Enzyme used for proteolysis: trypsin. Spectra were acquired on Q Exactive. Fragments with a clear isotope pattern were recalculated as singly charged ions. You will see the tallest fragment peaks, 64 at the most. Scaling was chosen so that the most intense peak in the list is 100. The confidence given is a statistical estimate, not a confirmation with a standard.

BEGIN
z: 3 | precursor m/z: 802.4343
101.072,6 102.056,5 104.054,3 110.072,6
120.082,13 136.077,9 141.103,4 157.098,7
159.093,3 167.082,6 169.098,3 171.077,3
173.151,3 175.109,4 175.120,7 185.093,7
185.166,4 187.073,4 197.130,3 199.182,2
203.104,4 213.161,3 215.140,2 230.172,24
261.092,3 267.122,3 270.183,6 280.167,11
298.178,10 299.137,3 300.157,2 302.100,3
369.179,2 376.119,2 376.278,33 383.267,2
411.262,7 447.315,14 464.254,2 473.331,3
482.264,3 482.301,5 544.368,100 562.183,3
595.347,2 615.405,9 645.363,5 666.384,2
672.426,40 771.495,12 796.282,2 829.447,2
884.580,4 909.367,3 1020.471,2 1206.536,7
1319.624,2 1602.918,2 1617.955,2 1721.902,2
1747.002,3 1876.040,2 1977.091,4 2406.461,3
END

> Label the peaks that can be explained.
102.06 -> imm E | 104.05 -> imm M | 136.08 -> imm Y | 141.10 -> int(AP-CO) | 157.10 -> int(VG) | 169.10 -> int(AP) | 175.11 -> a2 | 185.09 -> b2-H2O | 185.17 -> int(LV-CO) | 187.07 -> int(GE) | 203.10 -> b2 | 213.16 -> int(LV) | 230.17 -> cleaved tag | 261.09 -> int(ME) | 270.18 -> int(LVG) | 280.17 -> int(PSI-H2O) | 298.18 -> int(PSI) | 300.16 -> b3 | 302.10 -> int(EDG) | 369.18 -> b4-H2O | 376.12 -> int(MED) | 376.28 -> y1 | 383.27 -> int(ILVG) | 411.26 -> int(PSII) | 447.32 -> y2 | 482.26 -> b5-H2O | 482.30 -> int(PSIIA) | 544.37 -> y3 | 595.35 -> b6-H2O | 615.41 -> y4 | 645.36 -> int(PSIIAY) | 666.38 -> b7-H2O | 672.43 -> y5 | 771.50 -> y6 | 829.45 -> b8-H2O | 884.58 -> y7 | 1721.90 -> y14

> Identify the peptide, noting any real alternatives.
TTPSIIAYMEDGEILVGAPAK(tmt)
Confidence in the match: very strong

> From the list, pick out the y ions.
y1, y2, y3, y4, y5, y6, y7 and y14.